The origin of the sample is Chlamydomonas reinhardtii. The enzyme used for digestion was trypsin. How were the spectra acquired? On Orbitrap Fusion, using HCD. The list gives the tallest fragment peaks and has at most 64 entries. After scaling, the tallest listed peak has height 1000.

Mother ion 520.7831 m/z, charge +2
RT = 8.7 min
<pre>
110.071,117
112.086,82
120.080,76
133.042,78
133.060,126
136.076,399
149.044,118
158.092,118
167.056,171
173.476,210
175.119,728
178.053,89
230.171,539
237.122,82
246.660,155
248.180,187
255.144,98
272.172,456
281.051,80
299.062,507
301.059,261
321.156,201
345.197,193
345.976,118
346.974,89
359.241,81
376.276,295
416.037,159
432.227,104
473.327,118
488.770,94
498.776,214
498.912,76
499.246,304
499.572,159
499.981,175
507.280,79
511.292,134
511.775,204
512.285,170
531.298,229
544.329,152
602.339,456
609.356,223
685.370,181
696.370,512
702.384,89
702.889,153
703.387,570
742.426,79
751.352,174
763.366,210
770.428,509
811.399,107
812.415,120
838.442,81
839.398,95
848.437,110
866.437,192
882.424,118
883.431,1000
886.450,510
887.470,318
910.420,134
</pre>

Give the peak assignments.
175.12: y1 +R, 696.37: y6, 345.20: b1 +(tmt)-D, 432.23: b2 +S, 531.30: b3 +V, 602.34: b4 +A, 703.39: b5 +T, 866.44: b6 +Y, 158.09: y1-NH3, 321.16: y2-NH3, 685.37: b5-H2O, 848.44: b6-H2O, 511.78: parent-H2O²⁺, 112.09: imm R-NH3, 136.08: imm Y, 230.17: intact tag

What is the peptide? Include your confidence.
{"(tmt)-DSVATYR": "98%"}